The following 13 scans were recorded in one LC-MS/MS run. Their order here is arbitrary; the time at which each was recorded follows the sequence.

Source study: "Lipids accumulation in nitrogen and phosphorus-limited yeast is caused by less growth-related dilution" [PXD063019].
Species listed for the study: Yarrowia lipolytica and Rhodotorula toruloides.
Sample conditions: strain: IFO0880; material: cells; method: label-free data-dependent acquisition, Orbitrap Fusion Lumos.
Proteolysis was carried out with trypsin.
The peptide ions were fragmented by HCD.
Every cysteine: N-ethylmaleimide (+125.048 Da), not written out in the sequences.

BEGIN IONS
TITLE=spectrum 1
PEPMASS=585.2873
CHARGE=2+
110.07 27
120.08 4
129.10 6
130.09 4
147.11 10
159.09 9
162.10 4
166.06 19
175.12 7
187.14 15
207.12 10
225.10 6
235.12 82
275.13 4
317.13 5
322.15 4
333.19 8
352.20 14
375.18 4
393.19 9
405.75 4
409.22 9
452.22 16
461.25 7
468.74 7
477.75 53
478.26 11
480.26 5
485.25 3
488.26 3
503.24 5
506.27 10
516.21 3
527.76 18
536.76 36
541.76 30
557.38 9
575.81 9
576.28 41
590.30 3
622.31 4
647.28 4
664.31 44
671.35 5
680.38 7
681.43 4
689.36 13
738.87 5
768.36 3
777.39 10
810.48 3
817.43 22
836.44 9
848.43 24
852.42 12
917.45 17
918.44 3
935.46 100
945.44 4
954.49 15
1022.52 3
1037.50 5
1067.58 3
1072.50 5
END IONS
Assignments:
175.12: y1
452.22: y3
664.31: y5
777.39: y6
848.43: y7
935.46: y8
536.76: y9(2+)
235.12: b2
322.15: b3
393.19: b4
506.27: b5
647.28: y5-NH3
917.45: y8-H2O
918.44: y8-NH3
527.76: y9-H2O(2+)
375.18: b4-H2O
488.26: b5-H2O
207.12: a2
576.28: precursor-H2O(2+)
225.10: internal HS
409.22: internal HSAI
110.07: immonium H
Top hit: PHSAIPDNYR
Posterior probability: 99%
RT: 33.1 min

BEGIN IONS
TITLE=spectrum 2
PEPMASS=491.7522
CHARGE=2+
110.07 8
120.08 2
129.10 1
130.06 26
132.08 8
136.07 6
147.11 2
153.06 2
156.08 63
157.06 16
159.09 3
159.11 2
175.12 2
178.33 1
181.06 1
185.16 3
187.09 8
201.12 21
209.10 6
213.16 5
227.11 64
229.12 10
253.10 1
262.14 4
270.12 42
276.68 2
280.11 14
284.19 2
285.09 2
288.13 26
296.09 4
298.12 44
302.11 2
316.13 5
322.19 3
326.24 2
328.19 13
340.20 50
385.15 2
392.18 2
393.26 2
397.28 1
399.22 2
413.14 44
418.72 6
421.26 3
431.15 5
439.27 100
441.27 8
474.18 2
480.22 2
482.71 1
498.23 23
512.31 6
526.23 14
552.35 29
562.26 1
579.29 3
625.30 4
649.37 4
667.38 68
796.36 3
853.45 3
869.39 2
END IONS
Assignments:
156.08: y1
227.11: y2
340.20: y3
439.27: y4
552.35: y5
276.68: y5(2+)
667.38: y6
853.45: y7
316.13: b2
431.15: b3
209.10: y2-H2O
322.19: y3-H2O
421.26: y4-H2O
649.37: y6-H2O
298.12: b2-H2O
413.14: b3-H2O
526.23: b4-H2O
625.30: b5-H2O
288.13: a2
185.16: internal IV-CO
201.12: internal DI-CO
213.16: internal IV
229.12: internal DI
284.19: internal VIA
302.11: internal WD
326.24: internal IVI
328.19: internal DIV
397.28: internal IVIA
441.27: internal DIVI
110.07: immonium H
159.09: immonium W
Top hit: EWDIVIAH
Posterior probability: 99%
RT: 65.3 min

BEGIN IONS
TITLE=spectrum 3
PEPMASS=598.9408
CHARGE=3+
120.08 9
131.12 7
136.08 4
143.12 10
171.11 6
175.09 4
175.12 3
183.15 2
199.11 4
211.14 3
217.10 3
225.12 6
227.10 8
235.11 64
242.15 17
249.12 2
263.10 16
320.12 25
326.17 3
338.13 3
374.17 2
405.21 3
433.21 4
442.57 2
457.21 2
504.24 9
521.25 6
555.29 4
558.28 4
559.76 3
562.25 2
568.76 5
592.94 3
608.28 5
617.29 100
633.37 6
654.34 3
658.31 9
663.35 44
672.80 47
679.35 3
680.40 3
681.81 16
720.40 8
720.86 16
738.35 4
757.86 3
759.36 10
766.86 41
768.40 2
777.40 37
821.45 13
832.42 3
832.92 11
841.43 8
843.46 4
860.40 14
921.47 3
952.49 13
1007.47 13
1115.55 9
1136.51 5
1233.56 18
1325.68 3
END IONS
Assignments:
175.12: y1
521.25: y4
658.31: y5
759.36: y6
860.40: y7
1007.47: y8
504.24: y8(2+)
1136.51: y9
568.76: y9(2+)
1233.56: y10
617.29: y10(2+)
681.81: y11(2+)
738.35: y12(2+)
766.86: y13(2+)
263.10: b2
320.12: b3
433.21: b4
562.25: b5
559.76: y9-H2O(2+)
608.28: y10-H2O(2+)
672.80: y11-H2O(2+)
757.86: y13-H2O(2+)
235.11: a2
405.21: a4
592.94: precursor-H2O(3+)
143.12: internal GL-CO
171.11: internal GL
199.11: internal EP-CO
227.10: internal EP
249.12: internal FT
374.17: internal PEF
120.08: immonium F
Top hit: DFGLEPEFTTHNTMR
Posterior probability: 99%
RT: 61.6 min

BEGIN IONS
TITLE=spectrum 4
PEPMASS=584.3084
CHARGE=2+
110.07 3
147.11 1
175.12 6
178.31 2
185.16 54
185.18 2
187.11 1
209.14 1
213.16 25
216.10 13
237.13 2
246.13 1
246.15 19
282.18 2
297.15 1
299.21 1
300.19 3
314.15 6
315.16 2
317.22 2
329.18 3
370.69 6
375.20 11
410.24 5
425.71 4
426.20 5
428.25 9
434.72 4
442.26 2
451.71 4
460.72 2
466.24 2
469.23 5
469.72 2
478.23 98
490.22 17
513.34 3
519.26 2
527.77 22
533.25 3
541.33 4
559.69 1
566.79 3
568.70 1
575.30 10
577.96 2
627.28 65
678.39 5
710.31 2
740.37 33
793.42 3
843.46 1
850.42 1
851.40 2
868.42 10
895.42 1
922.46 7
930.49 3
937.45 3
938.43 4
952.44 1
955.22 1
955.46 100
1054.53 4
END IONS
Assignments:
175.12: y1
246.15: y2
375.20: y3
490.22: y4
627.28: y5
314.15: y5(2+)
740.37: y6
370.69: y6(2+)
868.42: y7
434.72: y7(2+)
955.46: y8
478.23: y8(2+)
1054.53: y9
527.77: y9(2+)
213.16: b2
300.19: b3
428.25: b4
541.33: b5
678.39: b6
793.42: b7
922.46: b8
851.40: y7-NH3
425.71: y7-H2O(2+)
426.20: y7-NH3(2+)
937.45: y8-H2O
938.43: y8-NH3
469.23: y8-H2O(2+)
469.72: y8-NH3(2+)
519.26: y9-NH3(2+)
282.18: b3-H2O
410.24: b4-H2O
185.16: a2
513.34: a5
575.30: precursor-H2O(2+)
187.11: internal VS
216.10: internal SQ
297.15: internal VSQ-H2O
315.16: internal VSQ
329.18: internal SQI
466.24: internal SQIH
110.07: immonium H
Top hit: LVSQIHDEAR
Posterior probability: 99%
RT: 31.3 min

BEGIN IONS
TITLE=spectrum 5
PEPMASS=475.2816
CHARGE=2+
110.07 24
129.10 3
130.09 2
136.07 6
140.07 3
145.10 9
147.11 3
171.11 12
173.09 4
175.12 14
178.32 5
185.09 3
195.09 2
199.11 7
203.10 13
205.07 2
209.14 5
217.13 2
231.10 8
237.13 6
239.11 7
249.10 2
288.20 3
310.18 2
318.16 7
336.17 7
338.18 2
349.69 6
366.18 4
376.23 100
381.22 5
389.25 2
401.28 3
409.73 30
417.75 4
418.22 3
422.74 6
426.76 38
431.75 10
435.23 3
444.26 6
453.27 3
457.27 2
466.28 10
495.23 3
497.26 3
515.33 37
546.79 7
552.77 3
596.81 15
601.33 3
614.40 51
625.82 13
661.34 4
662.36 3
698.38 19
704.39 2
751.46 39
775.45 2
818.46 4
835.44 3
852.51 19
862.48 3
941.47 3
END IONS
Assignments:
175.12: y1
288.20: y2
401.28: y3
515.33: y4
614.40: y5
751.46: y6
376.23: y6(2+)
852.51: y7
426.76: y7(2+)
199.11: b2
336.17: b3
435.23: b4
662.36: b6
775.45: b7
417.75: y7-H2O(2+)
318.16: b3-H2O
171.11: a2
466.28: precursor-H2O(2+)
209.14: internal HV-CO
237.13: internal HV
239.11: internal TH
338.18: internal THV
110.07: immonium H
Top hit: PTHVNIIR
Posterior probability: 99%
RT: 26.5 min

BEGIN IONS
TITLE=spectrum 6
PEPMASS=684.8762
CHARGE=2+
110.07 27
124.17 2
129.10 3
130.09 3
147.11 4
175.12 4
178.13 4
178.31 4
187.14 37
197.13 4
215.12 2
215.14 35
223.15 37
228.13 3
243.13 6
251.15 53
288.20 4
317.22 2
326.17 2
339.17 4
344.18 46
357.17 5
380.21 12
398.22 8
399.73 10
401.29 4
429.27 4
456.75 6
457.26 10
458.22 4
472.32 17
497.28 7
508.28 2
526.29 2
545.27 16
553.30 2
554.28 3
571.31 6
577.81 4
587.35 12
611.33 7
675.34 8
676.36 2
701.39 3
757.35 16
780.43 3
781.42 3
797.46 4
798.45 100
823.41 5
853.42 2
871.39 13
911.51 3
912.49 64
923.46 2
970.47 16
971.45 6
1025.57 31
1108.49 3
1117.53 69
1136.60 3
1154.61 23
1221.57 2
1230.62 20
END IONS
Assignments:
175.12: y1
288.20: y2
401.29: y3
472.32: y4
587.35: y5
701.39: y6
798.45: y7
399.73: y7(2+)
912.49: y8
456.75: y8(2+)
1025.57: y9
1154.61: y10
577.81: y10(2+)
215.14: b2
344.18: b3
457.26: b4
571.31: b5
781.42: y7-NH3
1136.60: y10-H2O
197.13: b2-H2O
326.17: b3-H2O
554.28: b5-NH3
187.14: a2
429.27: a4
676.36: precursor-NH3(2+)
228.13: internal IN
243.13: internal LE
339.17: internal EIN-H2O
357.17: internal EIN
Top hit: TLEINPNN(+0.98)AIIR
Posterior probability: 98%
RT: 59.9 min

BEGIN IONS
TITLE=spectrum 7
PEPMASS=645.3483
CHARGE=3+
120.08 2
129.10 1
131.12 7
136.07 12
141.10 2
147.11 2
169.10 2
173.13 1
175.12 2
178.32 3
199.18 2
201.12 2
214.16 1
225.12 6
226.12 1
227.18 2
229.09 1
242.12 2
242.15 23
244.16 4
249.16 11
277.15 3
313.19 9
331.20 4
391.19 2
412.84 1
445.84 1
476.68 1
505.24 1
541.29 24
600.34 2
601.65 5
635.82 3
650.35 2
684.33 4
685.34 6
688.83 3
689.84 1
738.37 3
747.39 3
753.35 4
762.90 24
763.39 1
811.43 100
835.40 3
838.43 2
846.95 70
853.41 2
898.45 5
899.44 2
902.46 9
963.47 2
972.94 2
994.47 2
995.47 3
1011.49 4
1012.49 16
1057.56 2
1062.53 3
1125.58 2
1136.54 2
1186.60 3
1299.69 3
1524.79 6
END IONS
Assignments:
147.11: y1
1057.56: y9
1186.60: y10
1299.69: y11
650.35: y11(2+)
1524.79: y13
762.90: y13(2+)
811.43: y14(2+)
541.29: y14(3+)
846.95: y15(2+)
242.15: b2
313.19: b3
129.10: y1-H2O
838.43: y15-NH3(2+)
902.46: y16-NH3(2+)
225.12: b2-NH3
214.16: a2
141.10: internal AP-CO
169.10: internal AP
226.12: internal PQ
Top hit: LQAPPQLEEATRPNLEK
Posterior probability: 99%
RT: 50.9 min

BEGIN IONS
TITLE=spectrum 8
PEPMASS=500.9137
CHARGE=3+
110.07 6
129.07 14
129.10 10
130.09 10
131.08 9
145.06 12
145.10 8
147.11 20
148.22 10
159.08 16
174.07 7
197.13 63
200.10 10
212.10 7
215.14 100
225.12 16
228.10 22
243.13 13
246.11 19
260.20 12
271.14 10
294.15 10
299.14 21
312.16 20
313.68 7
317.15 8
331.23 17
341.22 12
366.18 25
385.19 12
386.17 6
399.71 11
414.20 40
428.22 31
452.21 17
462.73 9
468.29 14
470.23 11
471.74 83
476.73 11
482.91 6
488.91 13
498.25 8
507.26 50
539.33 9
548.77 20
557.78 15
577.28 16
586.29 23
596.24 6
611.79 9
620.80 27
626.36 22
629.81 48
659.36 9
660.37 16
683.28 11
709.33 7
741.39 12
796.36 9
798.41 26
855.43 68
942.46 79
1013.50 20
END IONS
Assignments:
147.11: y1
260.20: y2
331.23: y3
468.29: y4
539.33: y5
626.36: y6
313.68: y6(2+)
741.39: y7
798.41: y8
399.71: y8(2+)
855.43: y9
428.22: y9(2+)
942.46: y10
471.74: y10(2+)
1013.50: y11
507.26: y11(2+)
557.78: y12(2+)
586.29: y13(2+)
629.81: y14(2+)
243.13: b2
129.10: y1-H2O
130.09: y1-NH3
462.73: y10-H2O(2+)
498.25: y11-H2O(2+)
548.77: y12-H2O(2+)
577.28: y13-H2O(2+)
620.80: y14-H2O(2+)
225.12: b2-H2O
312.16: b3-H2O
470.23: b5-H2O
215.14: a2
131.08: internal GT-CO
145.06: internal SG
159.08: internal GT
228.10: internal SGT-H2O
246.11: internal SGT
317.15: internal SGTA
110.07: immonium H
Top hit: EISGTASGGDSAHALK
Posterior probability: 99%
RT: 24.6 min

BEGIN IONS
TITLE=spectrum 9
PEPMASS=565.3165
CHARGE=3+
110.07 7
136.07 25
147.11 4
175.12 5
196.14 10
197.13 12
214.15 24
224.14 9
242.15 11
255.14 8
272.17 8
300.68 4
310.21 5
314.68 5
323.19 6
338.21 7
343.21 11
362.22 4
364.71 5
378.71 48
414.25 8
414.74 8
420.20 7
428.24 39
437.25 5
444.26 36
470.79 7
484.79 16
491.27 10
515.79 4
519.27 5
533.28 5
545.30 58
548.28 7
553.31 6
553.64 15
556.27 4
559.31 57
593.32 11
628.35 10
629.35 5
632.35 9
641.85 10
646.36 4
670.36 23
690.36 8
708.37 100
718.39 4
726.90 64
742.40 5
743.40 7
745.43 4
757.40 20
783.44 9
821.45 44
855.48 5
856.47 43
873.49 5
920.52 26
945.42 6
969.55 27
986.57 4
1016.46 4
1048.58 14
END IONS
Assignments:
175.12: y1
272.17: y2
343.21: y3
444.26: y4
545.30: y5
708.37: y6
821.45: y7
920.52: y8
1048.58: y9
593.32: y10(2+)
641.85: y11(2+)
670.36: y12(2+)
726.90: y13(2+)
783.44: y14(2+)
242.15: b2
646.36: b6
873.49: b8
437.25: b8(2+)
986.57: b9
255.14: y2-NH3
690.36: y6-H2O
515.79: y9-H2O(2+)
718.39: y13-NH3(2+)
224.14: b2-H2O
338.21: b3-NH3
628.35: b6-H2O
314.68: b6-H2O(2+)
757.40: b7-NH3
378.71: b7-H2O(2+)
855.48: b8-H2O
856.47: b8-NH3
428.24: b8-H2O(2+)
969.55: b9-NH3
484.79: b9-H2O(2+)
214.15: a2
559.31: precursor-H2O(3+)
420.20: internal GPHQ
110.07: immonium H
136.07: immonium Y
Top hit: QLIGPHQVIYTTAPR
Posterior probability: 99%
RT: 48.9 min

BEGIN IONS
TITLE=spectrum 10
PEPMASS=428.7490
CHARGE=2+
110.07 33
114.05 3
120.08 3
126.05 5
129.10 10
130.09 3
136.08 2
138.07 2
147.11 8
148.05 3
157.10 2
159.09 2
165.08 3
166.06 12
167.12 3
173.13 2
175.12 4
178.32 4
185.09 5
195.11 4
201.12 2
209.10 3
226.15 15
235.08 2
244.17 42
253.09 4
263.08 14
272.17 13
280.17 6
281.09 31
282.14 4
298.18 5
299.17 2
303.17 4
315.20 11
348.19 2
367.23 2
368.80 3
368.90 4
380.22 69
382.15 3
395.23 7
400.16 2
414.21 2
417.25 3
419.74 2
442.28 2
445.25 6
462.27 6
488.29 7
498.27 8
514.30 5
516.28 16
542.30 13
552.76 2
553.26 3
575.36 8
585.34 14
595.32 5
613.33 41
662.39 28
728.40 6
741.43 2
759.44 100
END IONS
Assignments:
147.11: y1
244.17: y2
315.20: y3
462.27: y4
575.36: y5
662.39: y6
759.44: y7
380.22: y7(2+)
195.11: b2
282.14: b3
395.23: b4
542.30: b5
613.33: b6
129.10: y1-H2O
130.09: y1-NH3
226.15: y2-H2O
298.18: y3-NH3
445.25: y4-NH3
741.43: y7-H2O
595.32: b6-H2O
167.12: a2
367.23: a4
514.30: a5
585.34: a6
419.74: precursor-H2O(2+)
157.10: internal PS-CO
173.13: internal SL-CO
185.09: internal PS
201.12: internal SL
348.19: internal SLF
516.28: internal PSLFA
120.08: immonium F
Top hit: PPSLFAPK
Posterior probability: 99%
RT: 58.8 min

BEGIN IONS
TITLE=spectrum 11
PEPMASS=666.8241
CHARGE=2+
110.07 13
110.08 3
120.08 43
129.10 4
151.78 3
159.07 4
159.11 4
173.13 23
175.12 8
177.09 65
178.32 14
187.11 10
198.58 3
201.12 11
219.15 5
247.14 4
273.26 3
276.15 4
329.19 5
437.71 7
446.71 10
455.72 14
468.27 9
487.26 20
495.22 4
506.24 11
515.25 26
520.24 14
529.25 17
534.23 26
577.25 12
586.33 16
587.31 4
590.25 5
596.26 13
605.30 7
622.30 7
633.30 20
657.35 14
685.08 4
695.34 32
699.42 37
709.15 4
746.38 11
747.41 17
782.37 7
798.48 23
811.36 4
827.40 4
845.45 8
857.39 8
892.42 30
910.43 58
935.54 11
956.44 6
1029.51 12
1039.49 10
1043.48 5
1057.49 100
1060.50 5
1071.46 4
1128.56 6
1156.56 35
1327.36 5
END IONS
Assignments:
177.09: y2
276.15: y3
201.12: b2
596.26: b5
695.34: b6
782.37: b7
910.43: b8
455.72: b8(2+)
1057.49: b9
529.25: b9(2+)
1156.56: b10
622.30: b11(2+)
159.07: y2-H2O
892.42: b8-H2O
446.71: b8-H2O(2+)
1039.49: b9-H2O
520.24: b9-H2O(2+)
173.13: a2
1029.51: a9
159.11: internal VS-CO
187.11: internal VS
219.15: internal FV-CO
247.14: internal FV
495.22: internal VQ(+0.98)EH
110.07: immonium H
120.08: immonium F
Top hit: TVQ(+0.98)EHVSQFVSA
Posterior probability: 95%
RT: 48.4 min

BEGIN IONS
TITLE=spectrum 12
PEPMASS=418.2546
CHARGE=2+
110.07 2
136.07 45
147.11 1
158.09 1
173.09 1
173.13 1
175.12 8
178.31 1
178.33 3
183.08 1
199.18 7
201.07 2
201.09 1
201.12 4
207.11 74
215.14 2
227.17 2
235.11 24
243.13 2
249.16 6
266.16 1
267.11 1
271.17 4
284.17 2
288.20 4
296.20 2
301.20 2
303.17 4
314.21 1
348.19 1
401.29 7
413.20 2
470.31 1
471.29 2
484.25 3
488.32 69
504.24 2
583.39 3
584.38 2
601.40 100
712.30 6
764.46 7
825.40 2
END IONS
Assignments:
175.12: y1
288.20: y2
401.29: y3
488.32: y4
601.40: y5
301.20: y5(2+)
764.46: y6
235.11: b2
348.19: b3
158.09: y1-NH3
271.17: y2-NH3
470.31: y4-H2O
471.29: y4-NH3
583.39: y5-H2O
584.38: y5-NH3
207.11: a2
173.13: internal IS-CO
199.18: internal LL-CO
201.12: internal IS
227.17: internal LL
296.20: internal ISL-H2O
314.21: internal ISL
136.07: immonium Y
Top hit: AYISLLR
Posterior probability: 99%
RT: 57.3 min

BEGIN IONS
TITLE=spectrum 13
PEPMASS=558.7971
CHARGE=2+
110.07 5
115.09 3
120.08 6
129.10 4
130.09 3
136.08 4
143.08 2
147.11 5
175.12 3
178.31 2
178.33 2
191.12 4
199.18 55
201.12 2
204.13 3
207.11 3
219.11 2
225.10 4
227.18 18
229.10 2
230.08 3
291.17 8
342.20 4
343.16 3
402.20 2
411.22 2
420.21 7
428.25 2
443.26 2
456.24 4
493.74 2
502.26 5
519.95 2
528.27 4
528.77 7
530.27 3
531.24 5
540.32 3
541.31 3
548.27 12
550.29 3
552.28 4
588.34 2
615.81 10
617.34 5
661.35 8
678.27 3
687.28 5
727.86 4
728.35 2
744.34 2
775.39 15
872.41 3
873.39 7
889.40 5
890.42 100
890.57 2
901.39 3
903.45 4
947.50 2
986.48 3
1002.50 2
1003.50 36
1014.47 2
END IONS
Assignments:
147.11: y1
204.13: y2
291.17: y3
420.21: y4
548.27: y5
661.35: y6
775.39: y7
890.42: y8
1003.50: y9
502.26: y9(2+)
227.18: b2
342.20: b3
456.24: b4
129.10: y1-H2O
130.09: y1-NH3
402.20: y4-H2O
531.24: y5-NH3
872.41: y8-H2O
873.39: y8-NH3
986.48: y9-NH3
493.74: y9-NH3(2+)
199.18: a2
428.25: a4
550.29: precursor-NH3(2+)
230.08: internal DN
343.16: internal LDN
Top hit: ILDNLQESGK
Posterior probability: 99%
RT: 37.2 min